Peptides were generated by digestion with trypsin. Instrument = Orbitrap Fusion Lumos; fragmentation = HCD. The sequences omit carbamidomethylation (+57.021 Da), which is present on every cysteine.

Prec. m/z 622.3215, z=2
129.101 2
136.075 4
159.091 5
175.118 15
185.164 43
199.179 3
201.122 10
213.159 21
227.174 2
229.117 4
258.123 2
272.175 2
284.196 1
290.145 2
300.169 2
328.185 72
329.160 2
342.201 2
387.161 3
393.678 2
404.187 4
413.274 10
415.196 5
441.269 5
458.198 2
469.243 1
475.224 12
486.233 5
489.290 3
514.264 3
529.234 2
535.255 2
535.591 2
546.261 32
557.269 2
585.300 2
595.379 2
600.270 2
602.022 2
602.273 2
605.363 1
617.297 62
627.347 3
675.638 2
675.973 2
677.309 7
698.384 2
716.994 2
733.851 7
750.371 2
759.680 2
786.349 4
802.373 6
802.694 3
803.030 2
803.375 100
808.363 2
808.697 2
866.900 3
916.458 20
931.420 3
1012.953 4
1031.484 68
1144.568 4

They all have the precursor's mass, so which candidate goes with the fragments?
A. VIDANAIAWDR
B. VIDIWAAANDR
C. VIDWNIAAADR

B, VIDIWAAANDR. Count the b and y ions that match: 7 for A, 15 for B and 8 for C.

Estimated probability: 99%
Peaks accounted for:
y7: 803.375
b3: 328.185
y9: 1031.484
y6: 617.297
a2: 185.164
y5: 546.261
b2: 213.159
y8: 916.458
y1: 175.118
y4: 475.224
internal-ID-CO: 201.122
a4: 413.274
internal-DIWA: 486.233
internal-DIW: 415.196
b4: 441.269
imm(W): 159.091
y7-NH3: 786.349
internal-ID: 229.117
y10: 1144.568
y3: 404.187
b5: 627.347
y3-NH3: 387.161
internal-IW: 300.169
y2: 290.145
internal-IDI: 342.201
b6: 698.384
y7-NH3++: 393.678
internal-WA: 258.123
y5-NH3: 529.234
y6-NH3: 600.270
y4-NH3: 458.198
internal-IW-CO: 272.175
internal-WAA: 329.160